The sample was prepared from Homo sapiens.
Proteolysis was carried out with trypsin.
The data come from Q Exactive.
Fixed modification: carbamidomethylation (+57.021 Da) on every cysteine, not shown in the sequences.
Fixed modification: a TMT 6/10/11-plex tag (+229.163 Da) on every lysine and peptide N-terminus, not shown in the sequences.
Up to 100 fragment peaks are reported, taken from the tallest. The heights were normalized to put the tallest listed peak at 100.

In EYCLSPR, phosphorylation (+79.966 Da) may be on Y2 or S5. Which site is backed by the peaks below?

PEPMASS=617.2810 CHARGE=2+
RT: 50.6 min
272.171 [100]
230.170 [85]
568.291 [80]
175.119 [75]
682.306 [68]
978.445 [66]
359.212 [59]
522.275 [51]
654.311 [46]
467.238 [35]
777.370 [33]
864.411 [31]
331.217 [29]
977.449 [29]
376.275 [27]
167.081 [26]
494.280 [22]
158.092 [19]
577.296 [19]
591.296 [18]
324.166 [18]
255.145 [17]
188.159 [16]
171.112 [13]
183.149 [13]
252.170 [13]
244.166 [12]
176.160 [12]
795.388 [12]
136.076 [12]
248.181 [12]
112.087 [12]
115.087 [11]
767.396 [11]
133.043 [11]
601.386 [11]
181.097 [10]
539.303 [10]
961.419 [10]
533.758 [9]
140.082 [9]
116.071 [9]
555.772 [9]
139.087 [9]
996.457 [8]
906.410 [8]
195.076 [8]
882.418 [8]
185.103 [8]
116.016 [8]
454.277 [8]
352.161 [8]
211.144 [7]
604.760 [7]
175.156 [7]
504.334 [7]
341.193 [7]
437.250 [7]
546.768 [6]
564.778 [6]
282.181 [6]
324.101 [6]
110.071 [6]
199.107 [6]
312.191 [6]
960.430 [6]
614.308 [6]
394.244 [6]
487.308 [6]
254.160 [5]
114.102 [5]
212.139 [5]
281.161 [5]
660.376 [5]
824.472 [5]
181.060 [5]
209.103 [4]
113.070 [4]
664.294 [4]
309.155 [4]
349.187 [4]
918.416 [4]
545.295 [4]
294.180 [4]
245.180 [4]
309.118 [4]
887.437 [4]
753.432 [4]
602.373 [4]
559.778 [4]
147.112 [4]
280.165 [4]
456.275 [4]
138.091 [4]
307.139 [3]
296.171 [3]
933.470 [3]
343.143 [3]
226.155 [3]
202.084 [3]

S5 is the site: EYCLS[+79.9663]PR. Supporting ion data: b2 at 522.275, b3 at 682.306 and b4 at 795.388. Fit: S5, not Y2.

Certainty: very strong
Identified fragments:
ion	m/z
y1	175.119
y2	272.171
b1	359.212
b2	522.275
b3	682.306
b4	795.388
y1-NH3	158.092
y2-H2O	254.160
y2-NH3	255.145
y3-H3PO4	341.193
y4-H3PO4	454.277
y5-H3PO4	614.308
b3-H2O	664.294
b5-H3PO4	864.411
a1	331.217
a2	494.280
a3	654.311
a4	767.396
p-H3PO4++	568.291
int YC	324.101
imm R-NH3	112.087
imm C(cam)	133.043
imm Y	136.076
intact tag	230.170